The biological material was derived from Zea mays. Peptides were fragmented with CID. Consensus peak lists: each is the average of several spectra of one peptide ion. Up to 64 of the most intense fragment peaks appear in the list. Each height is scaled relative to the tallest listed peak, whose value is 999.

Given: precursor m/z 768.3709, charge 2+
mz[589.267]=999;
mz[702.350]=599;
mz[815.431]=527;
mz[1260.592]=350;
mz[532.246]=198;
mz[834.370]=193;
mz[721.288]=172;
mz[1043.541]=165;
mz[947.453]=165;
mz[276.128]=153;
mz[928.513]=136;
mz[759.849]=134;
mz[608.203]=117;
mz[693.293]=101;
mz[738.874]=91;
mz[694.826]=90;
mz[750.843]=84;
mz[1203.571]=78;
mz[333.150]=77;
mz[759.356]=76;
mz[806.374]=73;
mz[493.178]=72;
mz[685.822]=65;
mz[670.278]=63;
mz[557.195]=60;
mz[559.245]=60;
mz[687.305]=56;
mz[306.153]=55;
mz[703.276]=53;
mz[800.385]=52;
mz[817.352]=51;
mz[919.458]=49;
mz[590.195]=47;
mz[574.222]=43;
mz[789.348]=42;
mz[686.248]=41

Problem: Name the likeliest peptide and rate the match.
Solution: FQGC[Carbamidomethyl]DILLGPEMR (99%)

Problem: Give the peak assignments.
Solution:
b2	276.128
y2	306.153
b3	333.150
b4	493.178
y4	532.246
y5	589.267
b5-H2O	590.195
b5	608.203
y12-H2O++	685.822
a6	693.293
y12++	694.826
y6	702.350
b6-H2O	703.276
b6	721.288
precursor-H2O++	759.356
precursor-NH3++	759.849
a7	806.374
y7	815.431
b7	834.370
a8	919.458
y8	928.513
b8	947.453
y9	1043.541
y10	1203.571
y11	1260.592

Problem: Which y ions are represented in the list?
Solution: y2, y4, y5, y6, y7, y8, y9, y10, y11 and y12.

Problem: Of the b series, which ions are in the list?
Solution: b2, b3, b4, b5, b6, b7 and b8.

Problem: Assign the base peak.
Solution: m/z 589.267 represents y5, namely the last 5 residues (GPEMR), charge 1+.

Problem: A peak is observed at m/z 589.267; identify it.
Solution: m/z 589.267 is labelled y5, which refers to the last 5 residues (GPEMR), charge 1+.